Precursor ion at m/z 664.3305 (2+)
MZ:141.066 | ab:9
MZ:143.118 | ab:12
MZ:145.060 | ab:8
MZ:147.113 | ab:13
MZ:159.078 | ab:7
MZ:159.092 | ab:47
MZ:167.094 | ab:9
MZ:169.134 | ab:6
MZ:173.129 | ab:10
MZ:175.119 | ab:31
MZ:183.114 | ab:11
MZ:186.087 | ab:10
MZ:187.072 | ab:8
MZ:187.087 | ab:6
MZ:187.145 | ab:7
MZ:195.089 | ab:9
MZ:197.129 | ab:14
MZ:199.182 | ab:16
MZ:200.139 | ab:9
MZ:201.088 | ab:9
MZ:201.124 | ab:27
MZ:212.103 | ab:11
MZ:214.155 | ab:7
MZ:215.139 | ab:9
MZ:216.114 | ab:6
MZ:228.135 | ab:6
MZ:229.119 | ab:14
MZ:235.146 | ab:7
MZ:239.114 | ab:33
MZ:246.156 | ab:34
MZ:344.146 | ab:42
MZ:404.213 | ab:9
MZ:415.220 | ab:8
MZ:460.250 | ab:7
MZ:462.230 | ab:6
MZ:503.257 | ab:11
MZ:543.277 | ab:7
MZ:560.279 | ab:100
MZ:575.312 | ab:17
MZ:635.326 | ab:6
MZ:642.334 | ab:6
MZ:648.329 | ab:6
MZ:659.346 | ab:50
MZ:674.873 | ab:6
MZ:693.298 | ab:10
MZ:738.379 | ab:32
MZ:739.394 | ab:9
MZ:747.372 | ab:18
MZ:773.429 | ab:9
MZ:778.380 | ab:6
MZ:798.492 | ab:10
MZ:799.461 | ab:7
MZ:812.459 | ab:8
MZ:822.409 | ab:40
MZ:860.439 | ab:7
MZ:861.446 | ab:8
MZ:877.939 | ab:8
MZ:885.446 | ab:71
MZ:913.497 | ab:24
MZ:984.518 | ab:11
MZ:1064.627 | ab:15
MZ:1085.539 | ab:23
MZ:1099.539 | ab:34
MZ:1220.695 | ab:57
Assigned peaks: 885.446 y_7 | 344.146 b_3 | 1099.539 y_9 | 246.156 y_2 | 738.379 y_6 | 175.119 y_1 | 201.124 a_2 | 575.312 y_5 | 229.119 b_2 | 984.518 y_8 | 462.230 y_4
Peptide call: VEDVFYITDAR [0.99]
Chemical formula: C60H90N14O20 | Monoisotopic mass: 1326.6456 Da | Bond coverage: 8 of 10 | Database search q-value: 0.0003 | Source protein: Bifunctional uridylyltransferase/uridylyl-removing enzyme (glnD, Q9Z9H0) | Position in protein: 854-864

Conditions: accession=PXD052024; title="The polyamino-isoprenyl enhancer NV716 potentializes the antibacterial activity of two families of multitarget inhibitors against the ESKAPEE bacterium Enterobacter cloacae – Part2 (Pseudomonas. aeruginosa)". The specimen is from Pseudomonas aeruginosa BWHPSA046. Sample details: strain: PAO1; material: total cell lysate; extract: streptavidin enrichment of desthiobiotin-clicked proteins. Protease for the digest: trypsin. The instrument used was Q Exactive Plus. The peak lists were processed by MaxQuant, which moves fragments of known charge to their 1+ m/z.